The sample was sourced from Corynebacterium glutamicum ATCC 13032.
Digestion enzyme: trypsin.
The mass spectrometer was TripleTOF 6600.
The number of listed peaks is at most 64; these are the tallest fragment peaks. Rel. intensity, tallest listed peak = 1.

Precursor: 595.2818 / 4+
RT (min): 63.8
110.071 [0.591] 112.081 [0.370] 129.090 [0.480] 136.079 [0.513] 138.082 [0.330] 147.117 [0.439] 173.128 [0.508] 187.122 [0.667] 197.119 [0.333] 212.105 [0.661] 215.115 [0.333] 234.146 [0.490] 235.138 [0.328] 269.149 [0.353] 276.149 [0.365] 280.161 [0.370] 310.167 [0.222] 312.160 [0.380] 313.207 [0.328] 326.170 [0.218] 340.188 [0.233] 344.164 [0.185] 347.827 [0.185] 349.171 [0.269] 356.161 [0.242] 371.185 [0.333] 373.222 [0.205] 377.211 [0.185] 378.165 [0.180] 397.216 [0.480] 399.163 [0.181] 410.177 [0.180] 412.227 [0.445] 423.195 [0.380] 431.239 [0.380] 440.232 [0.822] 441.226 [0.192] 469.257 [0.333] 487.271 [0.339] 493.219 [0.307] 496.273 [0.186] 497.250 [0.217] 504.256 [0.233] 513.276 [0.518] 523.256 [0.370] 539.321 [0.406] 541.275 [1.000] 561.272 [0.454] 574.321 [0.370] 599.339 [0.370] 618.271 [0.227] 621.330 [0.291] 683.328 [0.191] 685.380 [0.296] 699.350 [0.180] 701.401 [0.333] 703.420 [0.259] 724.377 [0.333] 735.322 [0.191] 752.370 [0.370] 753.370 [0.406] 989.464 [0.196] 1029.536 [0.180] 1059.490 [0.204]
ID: RGPETPNIDVYDMHASFVDSK 90%
Intensity explained: 29%
Bonds covered: 6 of 20
Neutral mass: 2377.098 Da
Order not fixed by the main ion series: R1-E4, P6-N7, I8-H14, A15-V18, S20-K21
Interpreted peaks:
110.071 [0.591] [imm. H] 112.081 [0.370] [none] 129.090 [0.480] [none] 136.079 [0.513] [none] 138.082 [0.330] [none] 147.117 [0.439] [none] 173.128 [0.508] [none] 187.122 [0.667] [none] 197.119 [0.333] [none] 212.105 [0.661] [b4-NH3++] 215.115 [0.333] [none] 234.146 [0.490] [y2] 235.138 [0.328] [none] 269.149 [0.353] [none] 276.149 [0.365] [none] 280.161 [0.370] [none] 310.167 [0.222] [none] 312.160 [0.380] [none] 313.207 [0.328] [none] 326.170 [0.218] [none] 340.188 [0.233] [none] 344.164 [0.185] [none] 347.827 [0.185] [none] 349.171 [0.269] [y3] 356.161 [0.242] [none] 371.185 [0.333] [none] 373.222 [0.205] [none] 377.211 [0.185] [none] 378.165 [0.180] [internal DVY] 397.216 [0.480] [none] 399.163 [0.181] [none] 410.177 [0.180] [none] 412.227 [0.445] [none] 423.195 [0.380] [b4-NH3] 431.239 [0.380] [none] 440.232 [0.822] [b4] 441.226 [0.192] [none] 469.257 [0.333] [none] 487.271 [0.339] [none] 493.219 [0.307] [none] 496.273 [0.186] [none] 497.250 [0.217] [none] 504.256 [0.233] [none] 513.276 [0.518] [a5] 523.256 [0.370] [b5-H2O] 539.321 [0.406] [none] 541.275 [1.000] [b5] 561.272 [0.454] [none] 574.321 [0.370] [none] 599.339 [0.370] [none] 618.271 [0.227] [none] 621.330 [0.291] [none] 683.328 [0.191] [none] 685.380 [0.296] [none] 699.350 [0.180] [none] 701.401 [0.333] [none] 703.420 [0.259] [none] 724.377 [0.333] [a7] 735.322 [0.191] [none] 752.370 [0.370] [b7] 753.370 [0.406] [y7] 989.464 [0.196] [none] 1029.536 [0.180] [none] 1059.490 [0.204] [none]